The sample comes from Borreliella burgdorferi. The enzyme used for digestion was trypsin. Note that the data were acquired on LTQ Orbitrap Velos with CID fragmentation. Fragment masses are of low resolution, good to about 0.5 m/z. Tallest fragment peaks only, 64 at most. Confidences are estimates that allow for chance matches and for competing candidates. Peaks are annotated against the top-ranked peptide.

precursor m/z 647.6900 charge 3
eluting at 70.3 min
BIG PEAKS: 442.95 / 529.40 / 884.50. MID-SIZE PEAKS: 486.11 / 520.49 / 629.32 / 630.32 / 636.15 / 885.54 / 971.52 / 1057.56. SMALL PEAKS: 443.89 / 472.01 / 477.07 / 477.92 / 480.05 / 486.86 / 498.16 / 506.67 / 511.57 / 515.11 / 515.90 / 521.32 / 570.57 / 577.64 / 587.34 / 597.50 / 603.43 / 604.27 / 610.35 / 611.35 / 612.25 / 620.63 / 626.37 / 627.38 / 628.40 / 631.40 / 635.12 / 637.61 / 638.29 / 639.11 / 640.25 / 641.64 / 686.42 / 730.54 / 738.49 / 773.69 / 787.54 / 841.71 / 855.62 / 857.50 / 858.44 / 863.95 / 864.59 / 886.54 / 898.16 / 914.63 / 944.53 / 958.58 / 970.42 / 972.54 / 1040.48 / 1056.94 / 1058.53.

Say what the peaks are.
730.54: y(6), 787.54: y(7), 884.50: y(8), 442.95: y(8)^2, 971.52: y(9), 628.40: y(12)^2, 863.95: y(16)^2, 914.63: y(17)^2, 587.34: b(5), 686.42: b(6), 857.50: b(8), 970.42: b(9), 1057.56: b(10), 529.40: b(10)^2, 520.49: b(10)-H2O^2, 486.11: y(9)^2 or b(9)^2, 858.44: b(8) isotope, 885.54: y(8) isotope, 972.54: y(9) isotope, 1058.53: b(10) isotope

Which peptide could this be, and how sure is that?
ITKEDVGNLSPGVEEILK
Match probability: 0.99
Competing matches: none

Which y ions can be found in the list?
y6, y7, y8, y9, y12, y16 and y17.

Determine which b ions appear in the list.
b5, b6, b8, b9 and b10.